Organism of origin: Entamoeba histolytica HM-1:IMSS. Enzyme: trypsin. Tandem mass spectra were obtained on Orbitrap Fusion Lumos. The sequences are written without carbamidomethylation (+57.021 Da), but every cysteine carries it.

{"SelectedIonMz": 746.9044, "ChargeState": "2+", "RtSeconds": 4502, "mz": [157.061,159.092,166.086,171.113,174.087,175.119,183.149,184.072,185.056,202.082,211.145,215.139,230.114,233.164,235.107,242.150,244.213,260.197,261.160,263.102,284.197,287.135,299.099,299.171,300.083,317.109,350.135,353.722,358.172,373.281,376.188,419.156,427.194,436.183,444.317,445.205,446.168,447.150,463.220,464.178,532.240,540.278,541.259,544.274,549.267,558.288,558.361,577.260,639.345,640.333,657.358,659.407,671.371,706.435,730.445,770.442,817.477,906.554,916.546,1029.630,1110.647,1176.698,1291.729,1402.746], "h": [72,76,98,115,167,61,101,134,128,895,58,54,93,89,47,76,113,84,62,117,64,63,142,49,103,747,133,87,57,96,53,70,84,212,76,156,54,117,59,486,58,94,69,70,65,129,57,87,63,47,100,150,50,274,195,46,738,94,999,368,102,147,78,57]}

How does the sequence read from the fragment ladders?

For the precursor at m/z 746.9044 in charge state 2+, the neutral mass is 1491.794 Da.

The y series goes from the C-terminus, and its starting value is water plus a proton (19.018):
y2 260.197: +241.179 = a gap consistent with K + L/I
y3 373.281: +113.084 = L/I
y4 444.317: +71.036 = A
y5 558.361: +114.044 = N
y6 659.407: +101.046 = T
y7 730.445: +71.038 = A
y8 817.477: +87.032 = S
y9 916.546: +99.069 = V
y10 1029.630: +113.084 = L/I
y11 1176.698: +147.068 = F
y12 1291.729: +115.031 = D
The gap from the last y ion to the whole peptide (MH+) is 201.07, which corresponds to a gap consistent with N + S

b ions, from the N-terminus, starting at a proton (1.007):
b2 202.082: +201.075 = a gap consistent with N + S
b3 317.109: +115.027 = D
b4 464.178: +147.069 = F
b5 577.260: +113.082 = L/I

From these steps alone: (201.075 Da)DFLVSATNAL(241.179 Da). L stands for leucine or isoleucine, which have the same mass.

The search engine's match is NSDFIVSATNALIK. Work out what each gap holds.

The gap of 201.075 is NS, calculated 201.075.
The gap of 241.179 is IK, calculated 241.179.
The whole peptide comes to 1491.793 Da, against 1491.794 measured.

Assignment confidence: confident, 99%
Interpreted peaks:
- a2, 174.09
- b2-18, 184.07
- b2-17, 185.06
- b2, 202.08
- internal-FI-28, 233.16
- internal-DF-28, 235.11
- y2, 260.20
- internal-FI, 261.16
- internal-DF, 263.10
- internal-ATN, 287.14
- b3-18, 299.10
- internal-NAL, 299.17
- b3-17, 300.08
- b3, 317.11
- internal-SDF, 350.14
- internal-ATNA, 358.17
- y3, 373.28
- internal-DFI, 376.19
- a4, 436.18
- y4, 444.32
- b4-18, 446.17
- b4-17, 447.15
- internal-SDFI, 463.22
- b4, 464.18
- a5, 549.27
- y5, 558.36
- b5, 577.26
- y6, 659.41
- y7, 730.45
- y8, 817.48
- y9, 916.55
- y10, 1029.63
- y11, 1176.70
- y12, 1291.73